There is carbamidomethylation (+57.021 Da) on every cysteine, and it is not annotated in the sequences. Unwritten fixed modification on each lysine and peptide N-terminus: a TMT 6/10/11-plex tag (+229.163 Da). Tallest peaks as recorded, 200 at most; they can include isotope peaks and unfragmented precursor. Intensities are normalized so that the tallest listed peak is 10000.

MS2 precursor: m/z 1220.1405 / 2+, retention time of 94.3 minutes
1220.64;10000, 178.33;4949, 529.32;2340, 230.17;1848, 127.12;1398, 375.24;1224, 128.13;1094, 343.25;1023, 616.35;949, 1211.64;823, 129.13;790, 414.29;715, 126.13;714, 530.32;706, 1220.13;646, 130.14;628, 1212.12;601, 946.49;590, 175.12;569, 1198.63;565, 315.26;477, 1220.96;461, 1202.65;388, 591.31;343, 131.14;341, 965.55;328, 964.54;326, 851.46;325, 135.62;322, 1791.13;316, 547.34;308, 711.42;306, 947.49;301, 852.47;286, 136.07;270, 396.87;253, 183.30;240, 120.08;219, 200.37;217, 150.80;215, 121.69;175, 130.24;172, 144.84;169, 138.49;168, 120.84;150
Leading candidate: IADSIGCSTNNILFLTDVTR
ID confidence: 99%
Alternative assignments: none found
Mods: only the fixed ones
Precursor error: -0.6 ppm
Bond coverage: 10 of 19
Protein: Enolase-phosphatase E1 (ENOPH1, Q9UHY7)
Residues: 196-215
Protein's organism: Homo sapiens
Neutral mass: 2438.266 Da
Peaks accounted for:
* 120.08 = immonium F
* 126.13 = reporter
* 127.12 = reporter
* 128.13 = reporter
* 129.13 = reporter
* 130.14 = reporter
* 131.14 = reporter
* 175.12 = y1+
* 230.17 = tag ion
* 315.26 = a1+
* 343.25 = b1+
* 375.24 = y3+
* 414.29 = b2+
* 529.32 = b3+
* 530.32 = b3+ 13C
* 591.31 = y5+
* 616.35 = b4+
* 711.42 = b5-H2O+
* 851.46 = y7+
* 852.47 = y7+ 13C
* 946.49 = b7+
* 947.49 = b7+ 13C
* 964.54 = y8+
* 965.55 = y8+ 13C
* 1211.64 = parent-NH3++
* 1220.13 = parent++

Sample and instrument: Organism of origin: Homo sapiens. Sample conditions: material: cultured cells. Digested with trypsin. For these measurements the instrument was Orbitrap Fusion Lumos and fragmentation was done by HCD.